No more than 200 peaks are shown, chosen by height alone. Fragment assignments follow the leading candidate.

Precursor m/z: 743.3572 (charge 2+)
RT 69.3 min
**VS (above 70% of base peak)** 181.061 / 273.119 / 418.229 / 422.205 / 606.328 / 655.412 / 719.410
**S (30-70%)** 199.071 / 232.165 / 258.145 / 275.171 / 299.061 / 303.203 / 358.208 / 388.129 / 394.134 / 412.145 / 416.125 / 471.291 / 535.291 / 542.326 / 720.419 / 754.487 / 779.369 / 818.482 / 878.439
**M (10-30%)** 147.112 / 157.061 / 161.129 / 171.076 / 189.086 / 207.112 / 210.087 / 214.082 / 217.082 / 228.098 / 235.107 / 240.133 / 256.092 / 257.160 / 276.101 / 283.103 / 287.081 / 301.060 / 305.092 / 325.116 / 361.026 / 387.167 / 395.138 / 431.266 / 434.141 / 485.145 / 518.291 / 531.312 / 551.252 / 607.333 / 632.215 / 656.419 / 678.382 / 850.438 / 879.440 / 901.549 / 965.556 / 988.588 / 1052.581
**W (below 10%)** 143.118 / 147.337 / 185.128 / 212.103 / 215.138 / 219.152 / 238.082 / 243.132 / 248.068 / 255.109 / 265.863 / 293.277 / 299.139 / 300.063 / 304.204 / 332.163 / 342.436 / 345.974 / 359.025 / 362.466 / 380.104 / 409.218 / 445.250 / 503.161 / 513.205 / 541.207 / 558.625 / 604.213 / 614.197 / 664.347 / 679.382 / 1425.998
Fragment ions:
147.112,y1 +K
275.171,y2 +Q
422.205,y3 +M[+15.9949]
535.291,y4 +L
606.328,y5 +A
719.410,y6 +L
818.482,y7 +V
965.556,y8 +F
1052.581,y9 +S
217.082,b2 +ES
257.160,y2-H2O
258.145,y2-NH3
358.208,y3-CH4SO
471.291,y4-CH4SO
542.326,y5-CH4SO
655.412,y6-CH4SO
754.487,y7-CH4SO
901.549,y8-CH4SO
988.588,y9-CH4SO
199.071,b2-H2O
256.092,b3-H2O
416.125,b4-H2O
503.161,b5-H2O
189.086,a2
287.081,int. SGC[+57.0215]-H2O
305.092,int. SGC[+57.0215]
332.163,int. ALM[+15.9949]
395.138,int. C[+57.0215]SF
431.266,int. FVLA
445.250,int. LALM[+15.9949]
607.333,y5 13C
656.419,y6-CH4SO 13C
720.419,y6 13C
Best hit: ESGC[+57.0215]SFVLALM[+15.9949]QK (0.99)
Modifications: carbamidomethylation on C4 and oxidation on M11 | Share of listed intensity explained: 50% | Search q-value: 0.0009 | From protein: Calpain-1 catalytic subunit (CAPN1, P07384) | Protein positions: 414-426 | Taxon: Homo sapiens | Observed mass: 1484.700 Da | Residues whose order the peaks leave open: E1-S2, G3-C4

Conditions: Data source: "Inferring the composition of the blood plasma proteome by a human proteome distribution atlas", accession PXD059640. The sample material stems from Homo sapiens. Protein cleavage by trypsin. The mass spectrometer used was Q Exactive, with HCD as the fragmentation method.